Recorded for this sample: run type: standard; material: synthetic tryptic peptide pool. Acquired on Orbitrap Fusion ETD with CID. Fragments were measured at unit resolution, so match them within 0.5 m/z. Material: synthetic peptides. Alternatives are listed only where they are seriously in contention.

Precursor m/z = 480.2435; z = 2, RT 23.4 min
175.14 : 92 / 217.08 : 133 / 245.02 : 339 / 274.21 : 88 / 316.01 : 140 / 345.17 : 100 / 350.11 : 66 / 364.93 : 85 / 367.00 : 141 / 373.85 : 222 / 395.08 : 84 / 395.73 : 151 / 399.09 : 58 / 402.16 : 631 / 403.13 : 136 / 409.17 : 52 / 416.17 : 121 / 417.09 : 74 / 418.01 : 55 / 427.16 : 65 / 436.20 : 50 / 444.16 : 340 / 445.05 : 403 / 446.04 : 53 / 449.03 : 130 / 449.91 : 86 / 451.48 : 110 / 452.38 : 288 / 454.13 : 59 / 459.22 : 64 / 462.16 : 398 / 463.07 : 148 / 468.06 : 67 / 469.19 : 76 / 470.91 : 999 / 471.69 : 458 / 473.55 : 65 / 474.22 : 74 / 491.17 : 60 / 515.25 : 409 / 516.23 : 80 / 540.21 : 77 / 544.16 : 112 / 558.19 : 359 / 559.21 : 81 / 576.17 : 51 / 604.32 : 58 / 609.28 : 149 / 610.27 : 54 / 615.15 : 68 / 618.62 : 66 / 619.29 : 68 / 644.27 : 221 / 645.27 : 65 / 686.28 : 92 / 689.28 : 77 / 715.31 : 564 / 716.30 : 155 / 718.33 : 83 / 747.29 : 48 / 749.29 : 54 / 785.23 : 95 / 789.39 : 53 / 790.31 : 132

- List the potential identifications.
  DEAELGAVR
Confidence: 99%
Other contenders: nothing close

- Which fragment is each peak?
  y1	175.14
a2	217.08
b2	245.02
y2	274.21
b3	316.01
y3	345.17
y4	402.16
y4 M+1	403.13
b4-H2O	427.16
b4	445.05
b4 M+1	446.04
p-H2O^2	470.91
y5	515.25
y5 M+1	516.23
b5-H2O	540.21
b5	558.19
b5 M+1	559.21
b6	615.15
y6	644.27
y6 M+1	645.27
b7	686.28
y7	715.31
y7 M+1	716.30
b8	785.23